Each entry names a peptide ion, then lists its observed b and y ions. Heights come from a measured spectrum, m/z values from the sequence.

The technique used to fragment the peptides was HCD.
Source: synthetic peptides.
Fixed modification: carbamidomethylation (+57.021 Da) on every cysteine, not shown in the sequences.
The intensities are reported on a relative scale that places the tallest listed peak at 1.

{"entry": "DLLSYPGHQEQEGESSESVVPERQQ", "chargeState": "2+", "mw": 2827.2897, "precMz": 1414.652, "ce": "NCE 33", "mz_array": [147.076, 229.118, 275.135, 342.202, 429.234, 431.236, 560.279, 592.298, 657.331, 756.400, 855.468, 883.431, 942.500, 1011.489, 1041.970, 1071.543, 1119.007, 1140.532, 1158.575, 1245.607], "intensity_array": [0.010, 0.492, 0.027, 0.238, 0.125, 0.205, 0.037, 0.012, 1.000, 0.196, 0.068, 0.036, 0.130, 0.026, 0.018, 0.035, 0.025, 0.022, 0.033, 0.077], "assignment": ["y1", "b2", "y2", "b3", "b4", "y3", "y4", "b5", "y5", "y6", "y7", "b8", "y8", "b9", "y18++", "y9", "y20++", "b10", "y10", "y11"]}

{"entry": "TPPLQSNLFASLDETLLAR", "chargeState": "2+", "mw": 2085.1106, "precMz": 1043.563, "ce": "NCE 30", "mz_array": [175.119, 199.108, 246.156, 296.160, 359.240, 409.245, 472.324, 537.303, 573.372, 624.335, 702.414, 817.441, 851.462, 930.525, 944.512, 993.039, 998.531, 1017.557, 1088.595, 1235.663, 1348.747, 1462.790, 1549.822, 1677.881, 1888.017], "intensity_array": [0.134, 0.278, 0.061, 0.180, 0.078, 0.133, 0.050, 0.138, 0.076, 0.078, 0.173, 0.125, 0.119, 0.116, 0.107, 1.000, 0.090, 0.340, 0.380, 0.438, 0.176, 0.176, 0.340, 0.156, 0.184], "assignment": ["y1", "b2", "y2", "b3", "y3", "b4", "y4", "b5", "y5", "b6", "y6", "y7", "b8", "y8", "y17++", "y18++", "b9", "y9", "y10", "y11", "y12", "y13", "y14", "y15", "y17"]}

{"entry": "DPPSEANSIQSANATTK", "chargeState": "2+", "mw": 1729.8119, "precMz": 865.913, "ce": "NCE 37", "mz_array": [147.113, 213.087, 248.160, 310.140, 349.208, 397.172, 420.245, 526.214, 534.288, 597.251, 605.325, 692.357, 711.294, 759.873, 798.326, 808.400, 820.416, 911.411, 933.500, 1020.532, 1039.469, 1134.575, 1205.612, 1334.655, 1421.687, 1483.666, 1518.740], "intensity_array": [0.254, 1.000, 0.426, 0.453, 0.451, 0.188, 0.326, 0.132, 0.509, 0.256, 0.359, 0.662, 0.066, 0.035, 0.103, 0.173, 0.478, 0.069, 0.210, 0.277, 0.023, 0.241, 0.240, 0.081, 0.127, 0.029, 0.256], "assignment": ["y1", "b2", "y2", "b3", "y3", "b4", "y4", "b5", "y5", "b6", "y6", "y7", "b7", "y15++", "b8", "y16++", "y8", "b9", "y9", "y10", "b10", "y11", "y12", "y13", "y14", "b15", "y15"]}

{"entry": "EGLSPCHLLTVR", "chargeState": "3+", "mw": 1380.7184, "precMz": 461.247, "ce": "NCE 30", "mz_array": [175.119, 187.071, 274.187, 300.155, 369.735, 375.235, 449.750, 488.319, 498.276, 541.792, 598.334, 601.403, 626.845, 738.462, 898.493, 995.545], "intensity_array": [0.135, 0.065, 0.035, 0.009, 0.205, 0.195, 0.324, 0.282, 1.000, 0.485, 0.047, 0.231, 0.045, 0.362, 0.124, 0.035], "assignment": ["y1", "b2", "y2", "b3", "y6++", "y3", "y7++", "y4", "y8++", "y9++", "y10++", "y5", "y11++", "y6", "y7", "y8"]}

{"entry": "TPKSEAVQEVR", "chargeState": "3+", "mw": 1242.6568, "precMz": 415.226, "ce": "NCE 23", "mz_array": [175.119, 266.148, 272.142, 274.187, 307.661, 315.682, 357.195, 403.230, 421.224, 485.746, 523.285, 531.289, 543.277, 571.812, 614.314, 630.357, 713.383], "intensity_array": [0.080, 0.124, 0.017, 0.154, 0.125, 0.076, 0.091, 0.411, 0.062, 0.017, 0.020, 1.000, 0.052, 0.062, 0.990, 0.079, 0.258], "assignment": ["y1", "y4++", "b5++", "y2", "b6++", "y5++", "b7++", "y3", "b8++", "b9++", "y9++", "y4", "b5", "y10++", "b6", "y5", "b7"]}

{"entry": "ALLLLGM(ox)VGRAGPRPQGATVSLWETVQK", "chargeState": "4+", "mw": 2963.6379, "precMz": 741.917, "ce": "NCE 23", "mz_array": [147.113, 185.128, 298.213, 395.708, 411.297, 452.250, 475.287, 495.766, 524.381, 604.330, 626.024, 642.346, 688.058, 723.883, 790.409, 795.422, 814.429, 850.460, 852.123, 889.818, 927.513, 938.533, 988.067, 990.525, 1031.583, 1088.125], "intensity_array": [0.240, 0.754, 0.362, 0.258, 0.209, 0.111, 0.213, 0.099, 0.121, 0.375, 0.087, 0.206, 0.137, 0.133, 0.816, 0.111, 0.382, 0.271, 0.418, 0.308, 1.000, 0.302, 0.169, 0.388, 0.187, 0.212], "assignment": ["y1", "b2", "b3", "y6++", "b4", "y7++", "y4", "y8++", "b5", "y5", "b19+++", "y18+++", "b21+++", "y13++", "y6", "y22+++", "y23+++", "y15++", "y24+++", "y25+++", "y26+++", "b19++", "b20++", "y8", "b21++", "b22++"]}